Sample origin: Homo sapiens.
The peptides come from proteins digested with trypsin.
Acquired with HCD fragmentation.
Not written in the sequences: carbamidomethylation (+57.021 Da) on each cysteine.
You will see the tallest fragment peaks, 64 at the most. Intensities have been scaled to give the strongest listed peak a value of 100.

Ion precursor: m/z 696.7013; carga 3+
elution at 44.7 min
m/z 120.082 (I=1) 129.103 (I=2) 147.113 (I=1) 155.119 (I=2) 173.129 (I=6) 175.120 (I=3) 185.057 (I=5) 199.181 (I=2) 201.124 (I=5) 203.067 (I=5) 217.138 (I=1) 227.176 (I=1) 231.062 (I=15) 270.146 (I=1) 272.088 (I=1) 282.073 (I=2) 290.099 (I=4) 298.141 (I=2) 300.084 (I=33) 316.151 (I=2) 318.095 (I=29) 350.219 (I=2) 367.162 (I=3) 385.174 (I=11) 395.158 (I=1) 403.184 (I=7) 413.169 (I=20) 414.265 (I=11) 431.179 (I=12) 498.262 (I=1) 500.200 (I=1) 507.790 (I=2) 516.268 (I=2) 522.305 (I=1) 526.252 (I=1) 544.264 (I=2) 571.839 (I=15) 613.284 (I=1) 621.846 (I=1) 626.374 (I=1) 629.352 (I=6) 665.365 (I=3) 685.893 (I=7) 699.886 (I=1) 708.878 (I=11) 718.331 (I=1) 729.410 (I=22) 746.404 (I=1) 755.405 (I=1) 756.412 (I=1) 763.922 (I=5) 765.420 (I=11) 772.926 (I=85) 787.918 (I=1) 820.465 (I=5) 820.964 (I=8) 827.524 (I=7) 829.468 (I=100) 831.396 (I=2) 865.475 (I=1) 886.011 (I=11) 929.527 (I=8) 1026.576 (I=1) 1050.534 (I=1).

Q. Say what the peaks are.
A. 175.120: y1 +R | 827.524: y7 | 414.265: y7(2+) | 522.305: y9(2+) +TD | 571.839: y10(2+) +V | 629.352: y11(2+) +D | 685.893: y12(2+) +L | 729.410: y13(2+) +S | 772.926: y14(2+) +S | 829.468: y15(2+) +I | 886.011: y16(2+) +I | 929.527: y17(2+) +S | 231.062: b2 +DD | 318.095: b3 +S | 431.179: b4 +I | 544.264: b5 +I | 718.331: b7 +SS | 626.374: y5-NH3 | 1026.576: y9-NH3 | 763.922: y14-H2O(2+) | 820.465: y15-H2O(2+) | 300.084: b3-H2O | 413.169: b4-H2O | 526.252: b5-H2O | 613.284: b6-H2O | 203.067: a2 | 290.099: a3 | 403.184: a4 | 516.268: a5 | 173.129: internal SI-CO | 199.181: internal II-CO | 201.124: internal SI | 227.176: internal II | 298.141: internal DSI-H2O | 316.151: internal DSI | 820.964: y15-H2O(2+) 13C

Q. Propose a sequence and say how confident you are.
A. DDSIISSLDVTDIAPSRKR
Reliability: firm, 99%
Other candidates: nothing close